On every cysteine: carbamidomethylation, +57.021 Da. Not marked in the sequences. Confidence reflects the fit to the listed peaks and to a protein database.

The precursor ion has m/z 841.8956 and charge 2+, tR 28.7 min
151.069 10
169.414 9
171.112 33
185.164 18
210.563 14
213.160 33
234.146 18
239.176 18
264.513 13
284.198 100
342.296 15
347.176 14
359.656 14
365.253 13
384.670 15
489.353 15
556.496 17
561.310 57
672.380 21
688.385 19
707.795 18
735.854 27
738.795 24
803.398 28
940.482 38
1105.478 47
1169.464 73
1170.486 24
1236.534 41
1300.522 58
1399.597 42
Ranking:
  VAIVMGSDSDM[Oxidation]PVMSK	90%
PTMs: oxidation on M11
Monoisotopic mass: 1681.7725 Da
Bond coverage: 5 of 15
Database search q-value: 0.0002
Organism: Anaerostipes caccae
Residues the ladder does not order: V1-A2, M5-M11, P12-M14, S15-K16
What each peak is: 171.112 is b2, 185.164 is int. IV-28, 213.160 is int. IV, 234.146 is y2, 284.198 is b3, 347.176 is y3-18, 365.253 is b4-18, 561.310 is y5, 1236.534 is y12-64, 1300.522 is y12, 1399.597 is y13

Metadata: The study's record names Anaerostipes caccae and Pseudoramibacter alactolyticus. Recorded for this sample: material: cells; time: mid-exponential phase. The digesting enzyme was trypsin. Instrument = Q Exactive; fragmentation = HCD.